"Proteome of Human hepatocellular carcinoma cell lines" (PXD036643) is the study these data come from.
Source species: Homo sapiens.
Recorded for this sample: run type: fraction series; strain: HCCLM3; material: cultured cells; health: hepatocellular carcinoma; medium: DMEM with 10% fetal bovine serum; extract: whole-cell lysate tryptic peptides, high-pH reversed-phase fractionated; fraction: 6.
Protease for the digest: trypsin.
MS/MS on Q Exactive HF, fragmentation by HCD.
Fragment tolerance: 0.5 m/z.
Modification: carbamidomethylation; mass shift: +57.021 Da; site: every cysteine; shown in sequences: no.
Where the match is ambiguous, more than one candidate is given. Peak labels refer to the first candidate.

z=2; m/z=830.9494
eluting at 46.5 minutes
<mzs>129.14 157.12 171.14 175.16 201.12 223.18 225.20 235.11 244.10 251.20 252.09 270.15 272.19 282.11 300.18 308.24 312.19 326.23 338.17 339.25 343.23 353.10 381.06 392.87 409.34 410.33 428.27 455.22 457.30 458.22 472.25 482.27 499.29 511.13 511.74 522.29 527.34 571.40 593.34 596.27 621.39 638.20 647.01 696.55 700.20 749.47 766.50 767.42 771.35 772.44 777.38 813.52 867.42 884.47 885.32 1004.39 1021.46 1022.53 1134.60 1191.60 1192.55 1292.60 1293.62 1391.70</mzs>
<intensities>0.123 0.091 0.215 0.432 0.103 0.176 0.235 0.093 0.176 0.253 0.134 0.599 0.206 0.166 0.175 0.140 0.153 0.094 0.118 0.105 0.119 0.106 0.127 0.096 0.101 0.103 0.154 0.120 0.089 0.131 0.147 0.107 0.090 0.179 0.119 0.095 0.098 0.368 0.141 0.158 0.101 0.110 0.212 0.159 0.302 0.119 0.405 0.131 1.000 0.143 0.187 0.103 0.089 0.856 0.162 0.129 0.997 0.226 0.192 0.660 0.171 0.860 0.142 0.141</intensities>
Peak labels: 175.16 = y(1), 312.19 = y(2), 472.25 = y(3), 571.40 = y(4), 700.20 = y(5), 771.35 = y(6), 884.47 = y(7), 1021.46 = y(8), 1134.60 = y(9), 1191.60 = y(10), 596.27 = y(10)(2+), 1292.60 = y(11), 647.01 = y(11)(2+), 1391.70 = y(12), 696.55 = y(12)(2+), 171.14 = b(2), 270.15 = b(3), 527.34 = b(6), 777.38 = b(8), 157.12 = y(1)-H2O, 455.22 = y(3)-NH3, 867.42 = y(7)-NH3, 499.29 = a(6), 749.47 = a(8), 772.44 = y(6) isotope, 885.32 = y(7) isotope, 1022.53 = y(8) isotope, 1192.55 = y(10) isotope, 1293.62 = y(11) isotope
Plausible peptides:
  LGVVTGLHLAEVCHR, firm, 99%
PTMs: only the fixed ones
Formula: C72H121N23O20S
Theoretical neutral mass: 1659.8879 Da
Precursor error: -2.2 ppm
Intensity explained: 65%
From protein: Natural resistance-associated macrophage protein 2 (SLC11A2, P49281)
Protein positions: 125-139
Taxon: Homo sapiens
Observed mass: 1659.884 Da
Residues the ladder does not order: L1-G2